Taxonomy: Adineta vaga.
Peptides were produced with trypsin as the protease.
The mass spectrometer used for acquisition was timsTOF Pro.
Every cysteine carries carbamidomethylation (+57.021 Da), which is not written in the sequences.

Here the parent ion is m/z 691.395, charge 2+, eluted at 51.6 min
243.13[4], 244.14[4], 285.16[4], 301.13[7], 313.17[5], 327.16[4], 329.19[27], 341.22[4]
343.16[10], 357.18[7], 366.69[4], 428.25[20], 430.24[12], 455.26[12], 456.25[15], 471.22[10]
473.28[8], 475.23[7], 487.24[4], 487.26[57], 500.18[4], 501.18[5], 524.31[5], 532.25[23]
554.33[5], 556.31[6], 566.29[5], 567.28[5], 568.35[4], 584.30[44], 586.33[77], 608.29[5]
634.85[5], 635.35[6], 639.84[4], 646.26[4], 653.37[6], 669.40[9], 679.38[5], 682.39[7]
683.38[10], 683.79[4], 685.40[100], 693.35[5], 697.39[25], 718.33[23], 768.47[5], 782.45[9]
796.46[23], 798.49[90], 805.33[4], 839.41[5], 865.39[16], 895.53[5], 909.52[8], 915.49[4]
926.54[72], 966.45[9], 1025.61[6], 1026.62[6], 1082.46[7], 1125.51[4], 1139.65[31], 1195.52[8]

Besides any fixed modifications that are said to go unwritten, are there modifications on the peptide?
None to report.

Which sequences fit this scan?
LEGGVQIVVGTPGR (very strong)

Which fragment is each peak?
243.13 is b2, 285.16 is GVQ internal, 329.19 is y3, 341.22 is VQI internal, 357.18 is b4, 428.25 is a5, 430.24 is y4, 455.26 is y9-NH3++, 456.25 is b5, 487.26 is y5, 556.31 is a6, 566.29 is b6-H2O, 567.28 is b6-NH3, 584.30 is b6, 586.33 is y6, 634.85 is y13++, 635.35 is y13++ isotope, 669.40 is a7, 679.38 is b7-H2O, 682.39 is prec-H2O++, 685.40 is y7, 697.39 is b7, 796.46 is b8, 798.49 is y8, 895.53 is b9, 909.52 is y9-NH3, 926.54 is y9, 1025.61 is y10, 1026.62 is y10 isotope, 1139.65 is y12

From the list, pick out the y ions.
y3, y4, y5, y6, y7, y8, y9, y10, y12 and y13.

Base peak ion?
m/z 685.40 is identified as y7, representing the last 7 residues (VVGTPGR), charge 1+.